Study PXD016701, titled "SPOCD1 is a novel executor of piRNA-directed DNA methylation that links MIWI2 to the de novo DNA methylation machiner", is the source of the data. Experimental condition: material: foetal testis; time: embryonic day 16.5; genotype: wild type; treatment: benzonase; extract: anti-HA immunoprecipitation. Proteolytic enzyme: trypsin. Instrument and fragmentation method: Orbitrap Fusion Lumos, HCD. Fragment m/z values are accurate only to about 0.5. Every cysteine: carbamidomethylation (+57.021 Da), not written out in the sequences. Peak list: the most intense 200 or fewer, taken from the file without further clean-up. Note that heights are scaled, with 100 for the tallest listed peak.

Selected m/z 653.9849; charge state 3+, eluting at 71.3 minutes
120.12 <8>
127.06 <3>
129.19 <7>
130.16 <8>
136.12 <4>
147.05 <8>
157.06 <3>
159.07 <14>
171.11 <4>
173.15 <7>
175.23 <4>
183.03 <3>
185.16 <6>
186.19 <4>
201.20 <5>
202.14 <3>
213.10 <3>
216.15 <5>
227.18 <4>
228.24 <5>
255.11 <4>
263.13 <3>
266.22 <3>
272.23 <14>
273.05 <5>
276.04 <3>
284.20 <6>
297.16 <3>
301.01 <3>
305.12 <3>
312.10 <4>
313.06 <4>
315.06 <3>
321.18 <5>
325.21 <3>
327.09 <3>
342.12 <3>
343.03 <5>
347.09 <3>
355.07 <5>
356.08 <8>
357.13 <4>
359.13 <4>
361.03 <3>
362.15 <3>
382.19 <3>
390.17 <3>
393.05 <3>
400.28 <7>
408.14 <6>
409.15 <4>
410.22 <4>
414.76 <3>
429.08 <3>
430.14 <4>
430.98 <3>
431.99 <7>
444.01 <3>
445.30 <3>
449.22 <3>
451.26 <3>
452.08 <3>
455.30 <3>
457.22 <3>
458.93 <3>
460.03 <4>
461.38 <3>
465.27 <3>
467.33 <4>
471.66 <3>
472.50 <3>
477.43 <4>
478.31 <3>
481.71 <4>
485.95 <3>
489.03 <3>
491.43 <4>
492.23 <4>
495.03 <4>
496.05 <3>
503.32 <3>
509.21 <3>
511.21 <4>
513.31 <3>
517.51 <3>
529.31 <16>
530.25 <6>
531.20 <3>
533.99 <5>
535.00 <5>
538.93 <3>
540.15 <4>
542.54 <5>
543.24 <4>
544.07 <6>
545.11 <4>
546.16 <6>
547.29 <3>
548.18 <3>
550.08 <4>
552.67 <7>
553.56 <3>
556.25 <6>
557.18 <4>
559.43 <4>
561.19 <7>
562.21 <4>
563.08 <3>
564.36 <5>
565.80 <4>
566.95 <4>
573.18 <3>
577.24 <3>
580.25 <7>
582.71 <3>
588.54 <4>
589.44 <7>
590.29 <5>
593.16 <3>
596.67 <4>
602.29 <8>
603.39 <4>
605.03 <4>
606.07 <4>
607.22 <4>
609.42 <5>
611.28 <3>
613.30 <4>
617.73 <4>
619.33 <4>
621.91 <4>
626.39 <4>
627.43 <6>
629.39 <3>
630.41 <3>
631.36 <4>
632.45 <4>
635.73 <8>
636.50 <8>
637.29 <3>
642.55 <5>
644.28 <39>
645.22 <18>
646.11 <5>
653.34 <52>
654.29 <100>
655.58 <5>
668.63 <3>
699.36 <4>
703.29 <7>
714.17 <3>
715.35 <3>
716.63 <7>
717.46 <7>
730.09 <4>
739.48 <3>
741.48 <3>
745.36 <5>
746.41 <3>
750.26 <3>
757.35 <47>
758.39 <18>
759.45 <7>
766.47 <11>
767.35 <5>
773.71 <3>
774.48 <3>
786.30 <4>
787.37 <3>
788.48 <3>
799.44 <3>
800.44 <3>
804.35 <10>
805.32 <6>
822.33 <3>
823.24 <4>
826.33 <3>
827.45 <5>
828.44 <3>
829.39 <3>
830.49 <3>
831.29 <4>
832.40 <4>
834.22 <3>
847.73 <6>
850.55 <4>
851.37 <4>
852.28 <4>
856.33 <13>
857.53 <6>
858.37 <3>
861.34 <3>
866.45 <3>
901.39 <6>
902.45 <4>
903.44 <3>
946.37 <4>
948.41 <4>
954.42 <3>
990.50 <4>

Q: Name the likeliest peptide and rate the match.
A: ASSEKEATWNVLDEQPR
Estimated probability: 99%
Could also be: none close

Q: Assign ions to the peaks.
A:
272.23: y_2
400.28: y_3
503.32: b_5
529.31: y_4
530.25: y_4 isotope
602.29: b_11++
644.28: y_5
645.22: y_5 isotope
703.29: b_7
757.35: y_6
758.39: y_6 isotope
804.35: b_8
805.32: b_8 isotope
901.39: y_15++
990.50: b_9